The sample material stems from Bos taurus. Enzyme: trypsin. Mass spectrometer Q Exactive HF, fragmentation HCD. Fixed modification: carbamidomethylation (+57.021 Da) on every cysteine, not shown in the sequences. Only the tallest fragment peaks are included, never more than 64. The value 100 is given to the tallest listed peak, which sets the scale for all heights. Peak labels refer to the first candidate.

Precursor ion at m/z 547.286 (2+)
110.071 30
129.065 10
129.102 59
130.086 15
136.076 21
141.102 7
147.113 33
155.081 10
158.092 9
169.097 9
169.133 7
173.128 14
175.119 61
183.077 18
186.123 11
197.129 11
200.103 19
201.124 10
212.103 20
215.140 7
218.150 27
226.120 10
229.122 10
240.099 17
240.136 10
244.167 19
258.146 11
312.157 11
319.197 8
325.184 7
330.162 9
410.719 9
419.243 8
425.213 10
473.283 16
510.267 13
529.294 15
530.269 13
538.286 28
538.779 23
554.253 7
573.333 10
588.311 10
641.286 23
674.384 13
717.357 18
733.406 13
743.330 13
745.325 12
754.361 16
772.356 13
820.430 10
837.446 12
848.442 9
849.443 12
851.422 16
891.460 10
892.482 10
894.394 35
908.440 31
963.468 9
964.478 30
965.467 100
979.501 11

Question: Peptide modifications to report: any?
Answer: No modification to report.

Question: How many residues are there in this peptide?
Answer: A total of 10 residues.

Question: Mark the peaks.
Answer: 175.119 is y1, 425.213 is y3, 554.253 is y4, 641.286 is y5, 754.361 is y6, 851.422 is y7, 908.440 is y8, 965.467 is y9, 186.123 is b2, 158.092 is y1-NH3, 169.097 is b2-NH3, 226.120 is b3-NH3, 538.286 is prec-H2O++, 538.779 is prec-NH3++, 212.103 is int GGP, 312.157 is int LSE-H2O, 325.184 is int GGPL, 330.162 is int LSE, 136.076 is imm. Y

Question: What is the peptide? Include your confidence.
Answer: KGGPLSESYR - 99%

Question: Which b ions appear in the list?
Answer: b2.

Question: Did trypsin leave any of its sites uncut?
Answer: Missed sites: 1, after K1.

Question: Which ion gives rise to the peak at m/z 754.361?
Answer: The ion y6 accounts for m/z 754.361: the last 6 residues (LSESYR), charge 1+.